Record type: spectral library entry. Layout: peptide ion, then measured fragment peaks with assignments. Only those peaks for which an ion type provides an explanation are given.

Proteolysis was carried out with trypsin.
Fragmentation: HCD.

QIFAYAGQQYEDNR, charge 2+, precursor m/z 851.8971
120.081: 59 Imm-F
129.066: 21 AG internal
136.076: 26 Imm-Y
175.119: 13 y1
207.113: 11 AY-28 internal
214.155: 92 a2
224.139: 21 b2-18
235.109: 10 AY internal
242.150: 46 b2
289.162: 75 y2
371.207: 19 b3-18
372.191: 57 b3-17
382.177: 12 FAY internal
389.219: 18 b3
404.189: 13 y3
442.246: 17 b4-18
443.228: 43 b4-17
460.255: 11 b4
533.233: 14 y4
605.309: 9 b5-18
696.297: 24 y5
824.351: 22 y6
842.895: 18 precursor-18^2
952.408: 11 y7
1009.434: 96 y8
1063.453: 9 y9-17
1080.471: 100 y9
1243.537: 69 y10
1314.578: 46 y11
1461.639: 84 y12
Confidence in the match: 99%